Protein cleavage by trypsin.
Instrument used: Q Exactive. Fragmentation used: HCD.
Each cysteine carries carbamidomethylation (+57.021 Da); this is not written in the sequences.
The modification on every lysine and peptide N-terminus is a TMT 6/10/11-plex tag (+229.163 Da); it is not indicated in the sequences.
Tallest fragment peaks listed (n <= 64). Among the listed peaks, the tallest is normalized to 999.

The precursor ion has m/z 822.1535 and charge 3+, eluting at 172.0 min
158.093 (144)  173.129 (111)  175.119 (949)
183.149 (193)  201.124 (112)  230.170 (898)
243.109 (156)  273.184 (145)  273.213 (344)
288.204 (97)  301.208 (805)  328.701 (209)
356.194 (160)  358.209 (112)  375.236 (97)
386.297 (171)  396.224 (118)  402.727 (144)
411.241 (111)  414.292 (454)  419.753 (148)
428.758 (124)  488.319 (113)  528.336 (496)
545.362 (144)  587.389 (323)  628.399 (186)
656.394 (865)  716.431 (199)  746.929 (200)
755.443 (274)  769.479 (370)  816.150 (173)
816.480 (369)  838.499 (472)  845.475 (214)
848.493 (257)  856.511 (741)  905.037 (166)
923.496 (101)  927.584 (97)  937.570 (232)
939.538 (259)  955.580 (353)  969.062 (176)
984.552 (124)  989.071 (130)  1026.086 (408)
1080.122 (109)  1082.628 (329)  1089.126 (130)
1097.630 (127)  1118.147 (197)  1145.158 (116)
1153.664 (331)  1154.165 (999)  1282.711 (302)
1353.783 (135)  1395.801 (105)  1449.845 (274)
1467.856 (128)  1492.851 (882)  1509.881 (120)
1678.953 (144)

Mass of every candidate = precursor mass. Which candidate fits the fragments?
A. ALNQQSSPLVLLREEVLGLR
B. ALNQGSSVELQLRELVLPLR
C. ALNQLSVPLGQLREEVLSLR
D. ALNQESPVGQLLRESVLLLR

C = ALNQLSVPLGQLREEVLSLR. The counts of b and y ions that match are 11 for A, 11 for B, 24 for C and 11 for D.

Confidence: 0.99
Peak annotations: 175.119 -> y(1), 288.204 -> y(2), 375.236 -> y(3), 488.319 -> y(4), 587.389 -> y(5), 716.431 -> y(6), 845.475 -> y(7), 1509.881 -> y(13), 755.443 -> y(13) 2+, 848.493 -> y(15) 2+, 905.037 -> y(16) 2+, 969.062 -> y(17) 2+, 1026.086 -> y(18) 2+, 1082.628 -> y(19) 2+, 301.208 -> b(1), 414.292 -> b(2), 528.336 -> b(3), 656.394 -> b(4), 769.479 -> b(5), 856.511 -> b(6), 955.580 -> b(7), 939.538 -> b(15) 2+, 989.071 -> b(16) 2+, 1089.126 -> b(18) 2+, 158.093 -> y(1)-NH3, 358.209 -> y(3)-NH3, 984.552 -> y(8)-NH3, 1097.630 -> y(9)-NH3, 1282.711 -> y(11)-NH3, 1395.801 -> y(12)-NH3, 1492.851 -> y(13)-NH3, 746.929 -> y(13)-NH3 2+, 1678.953 -> y(15)-NH3, 838.499 -> b(6)-H2O, 937.570 -> b(7)-H2O, 1080.122 -> b(18)-H2O 2+, 273.213 -> a(1), 386.297 -> a(2), 628.399 -> a(4), 927.584 -> a(7), 816.150 -> precursor-H2O 3+, 816.480 -> precursor-NH3 3+, 173.129 -> int. LS-CO, 201.124 -> int. LS, 243.109 -> int. NQ, 356.194 -> int. LNQ, 396.224 -> int. PLGQ, 230.170 -> tag ion